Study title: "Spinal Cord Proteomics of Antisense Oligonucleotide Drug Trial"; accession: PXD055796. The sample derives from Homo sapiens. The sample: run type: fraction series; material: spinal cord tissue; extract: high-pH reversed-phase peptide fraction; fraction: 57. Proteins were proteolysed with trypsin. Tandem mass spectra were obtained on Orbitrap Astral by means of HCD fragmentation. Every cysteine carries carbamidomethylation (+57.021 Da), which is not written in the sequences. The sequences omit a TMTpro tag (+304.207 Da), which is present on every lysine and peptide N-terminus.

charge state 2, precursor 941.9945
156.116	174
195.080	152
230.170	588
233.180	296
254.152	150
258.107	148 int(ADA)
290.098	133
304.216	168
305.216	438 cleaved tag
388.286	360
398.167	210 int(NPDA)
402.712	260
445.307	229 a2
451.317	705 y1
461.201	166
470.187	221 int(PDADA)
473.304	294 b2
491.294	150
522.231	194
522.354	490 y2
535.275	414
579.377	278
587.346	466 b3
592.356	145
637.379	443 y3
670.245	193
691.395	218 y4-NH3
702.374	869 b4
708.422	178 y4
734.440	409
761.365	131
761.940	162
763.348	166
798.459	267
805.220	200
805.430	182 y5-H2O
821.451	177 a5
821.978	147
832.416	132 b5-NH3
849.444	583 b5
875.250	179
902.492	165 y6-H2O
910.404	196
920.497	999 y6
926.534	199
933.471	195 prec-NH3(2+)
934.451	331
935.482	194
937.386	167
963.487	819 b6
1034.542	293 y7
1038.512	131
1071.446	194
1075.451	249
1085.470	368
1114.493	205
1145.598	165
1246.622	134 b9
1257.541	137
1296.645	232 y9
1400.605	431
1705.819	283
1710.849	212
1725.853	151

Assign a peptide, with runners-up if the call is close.
PANDFNPDADAK
Certainty: 0.99

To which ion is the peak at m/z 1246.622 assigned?
m/z 1246.622 represents b9, namely the first 9 residues (PANDFNPDA), charge 1+.